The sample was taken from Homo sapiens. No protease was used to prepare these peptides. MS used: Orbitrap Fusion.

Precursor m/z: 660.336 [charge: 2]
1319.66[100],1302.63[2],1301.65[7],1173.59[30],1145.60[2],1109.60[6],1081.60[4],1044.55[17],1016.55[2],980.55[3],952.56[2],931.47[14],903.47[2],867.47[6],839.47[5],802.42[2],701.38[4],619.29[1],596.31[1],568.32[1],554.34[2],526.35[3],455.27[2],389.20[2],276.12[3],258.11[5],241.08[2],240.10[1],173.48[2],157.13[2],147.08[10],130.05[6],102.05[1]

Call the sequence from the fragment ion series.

The uncharged mass of the precursor at m/z 660.336 (2+) is 1318.657 Da.

We read the y series from the C-terminus, starting from water plus a proton (19.018):
y1 147.08: +128.06 = Q
y2 276.12: +129.04 = E
y3 389.20: +113.08 = L/I
y5 619.29: +230.09 = tentatively E + T, or M + V, order unknown
Interval from the last y ion to the full peptide (MH+): 700.37 = residues left unassigned

Stepping through the b ions from the N-terminus, beginning from a proton (1.007):
b(n) 455.27: +454.26 = residues left unassigned
b(n) 554.34: +99.07 = V
b(n) 701.38: +147.04 = M(+15.99)
b(n) 802.42: +101.04 = T
b(n) 931.47: +129.05 = E
b(n) 1044.55: +113.08 = L/I
b(n) 1173.59: +129.04 = E
How far from the last b ion to MH+ minus water? 128.06 = Q

The steps fix {454.26}VM(+15.99)TELEQ, where a mass stands for residues that they leave open. L stands for leucine or isoleucine, which have the same mass.

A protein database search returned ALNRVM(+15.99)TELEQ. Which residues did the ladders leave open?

ALNR weighs 454.265, for the gap of 454.26.
Peptide mass: 1318.655 Da (calculated).

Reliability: confident
Labelled peaks: 102.05 (E immonium), 130.05 (y1-NH3), 147.08 (y1), 157.13 (a2), 258.11 (y2-H2O), 276.12 (y2), 389.20 (y3), 455.27 (b4), 526.35 (a5), 554.34 (b5), 619.29 (y5), 701.38 (b6), 802.42 (b7), 867.47 (b8-CH4SO), 903.47 (a8), 931.47 (b8), 980.55 (b9-CH4SO), 1016.55 (a9), 1044.55 (b9), 1109.60 (b10-CH4SO), 1145.60 (a10), 1173.59 (b10), 1319.66 (p)